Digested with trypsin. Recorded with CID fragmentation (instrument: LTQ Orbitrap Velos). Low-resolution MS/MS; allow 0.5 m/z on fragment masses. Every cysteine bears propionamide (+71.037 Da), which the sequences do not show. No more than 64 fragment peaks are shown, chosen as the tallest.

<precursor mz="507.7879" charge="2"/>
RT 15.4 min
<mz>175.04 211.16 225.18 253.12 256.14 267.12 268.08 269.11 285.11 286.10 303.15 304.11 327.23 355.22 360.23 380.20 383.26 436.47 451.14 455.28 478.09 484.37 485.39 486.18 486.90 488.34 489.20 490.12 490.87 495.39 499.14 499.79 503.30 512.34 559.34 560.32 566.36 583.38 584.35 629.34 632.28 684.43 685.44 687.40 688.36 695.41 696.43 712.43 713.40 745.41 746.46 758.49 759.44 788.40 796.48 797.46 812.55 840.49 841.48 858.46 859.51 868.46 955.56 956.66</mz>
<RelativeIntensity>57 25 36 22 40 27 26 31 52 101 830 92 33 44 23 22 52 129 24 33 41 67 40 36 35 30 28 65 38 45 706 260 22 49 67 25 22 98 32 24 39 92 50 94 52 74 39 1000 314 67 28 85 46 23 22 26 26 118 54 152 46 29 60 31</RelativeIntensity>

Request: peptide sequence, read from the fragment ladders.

The precursor appears at m/z 507.7879 with charge 2+; its neutral mass is 1013.561 Da.

From a start of water plus a proton (19.018), the y ions read from the C-terminal end:
y1 175.04: +156.02 = R
y2 303.15: +128.11 = K/Q
y4 503.30: +200.15 = possibly A + E, or L/I + S, or T + V (order not shown)
y5 632.28: +128.98 = E
y6 745.41: +113.13 = L/I
y7 858.46: +113.05 = L/I
Step from the last y ion to MH+: 156.11 = R

b series, N-terminal end first, starting from the mass of a proton (1.007):
b? 383.26: +382.25 = a gap of unknown composition
b? 512.34: +129.08 = E
b? 583.38: +71.04 = A
b? 712.43: +129.05 = E
b? 840.49: +128.06 = K/Q
Gap from the last b ion to MH+ - H2O: 156.07 = R

The matched peptide is RLLEAEQR, calculated mass 1013.562 Da. Caveat: nothing in these steps tells L from I or K from Q.

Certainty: high
Fragment ions: 712.43: b6, 303.15: y2, 499.14: parent-H2O++, 713.40: b6 isotope, 858.46: y7, 840.49: b7, 286.10: y2-NH3, 583.38: b5, 684.43: a6, 695.41: b6-NH3, 484.37: a4, 745.41: y6, 175.04: y1, 383.26: b3, 512.34: b4, 859.51: y7 isotope, 495.39: b4-NH3, 355.22: a3, 632.28: y5, 696.43: b6-NH3 isotope, 584.35: b5 isotope, 746.46: y6 isotope, 253.12: b2-NH3, 566.36: b5-NH3, 503.30: y4